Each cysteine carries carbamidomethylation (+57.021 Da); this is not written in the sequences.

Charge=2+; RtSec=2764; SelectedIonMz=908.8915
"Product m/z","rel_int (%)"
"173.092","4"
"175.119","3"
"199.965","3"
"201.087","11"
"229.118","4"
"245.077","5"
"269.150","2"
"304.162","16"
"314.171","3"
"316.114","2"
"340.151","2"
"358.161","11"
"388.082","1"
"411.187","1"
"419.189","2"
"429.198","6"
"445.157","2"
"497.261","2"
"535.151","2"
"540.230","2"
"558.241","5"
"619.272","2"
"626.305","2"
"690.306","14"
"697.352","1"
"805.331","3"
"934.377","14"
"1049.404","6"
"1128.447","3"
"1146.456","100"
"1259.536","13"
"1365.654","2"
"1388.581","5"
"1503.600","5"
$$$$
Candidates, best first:
- AELDELPDEDAAEDER, confident
PTMs: none
Calculated monoisotopic mass: 1815.7646 Da
Error: +2.1 ppm
Explained intensity: 94%
Bonds covered: 13 of 15
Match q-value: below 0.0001
From protein: Phenylalanine--tRNA ligase beta subunit (pheT, A0A0B7GSH2)
Location: 54-69
Neutral mass: 1815.768 Da
Peak identities: 173.092 [a2]; 175.119 [y1]; 201.087 [b2]; 229.118 [internal-LD]; 245.077 [internal-DE]; 304.162 [y2]; 314.171 [b3]; 316.114 [internal-EDA]; 340.151 [internal-ELD-H2O]; 358.161 [internal-ELD]; 411.187 [b4-H2O]; 419.189 [y3]; 429.198 [b4]; 445.157 [internal-AEDE]; 540.230 [b5-H2O]; 558.241 [b5]; 619.272 [y5]; 690.306 [y6]; 805.331 [y7]; 934.377 [y8]; 1049.404 [y9]; 1128.447 [y10-H2O]; 1146.456 [y10]; 1259.536 [y11]; 1388.581 [y12]; 1503.600 [y13]

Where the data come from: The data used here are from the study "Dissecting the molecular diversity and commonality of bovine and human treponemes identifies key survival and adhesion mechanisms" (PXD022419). Sample details: organism: Treponema phagedenis; material: cell pellet. Protease: trypsin. The mass spectrometer used for acquisition was Q Exactive.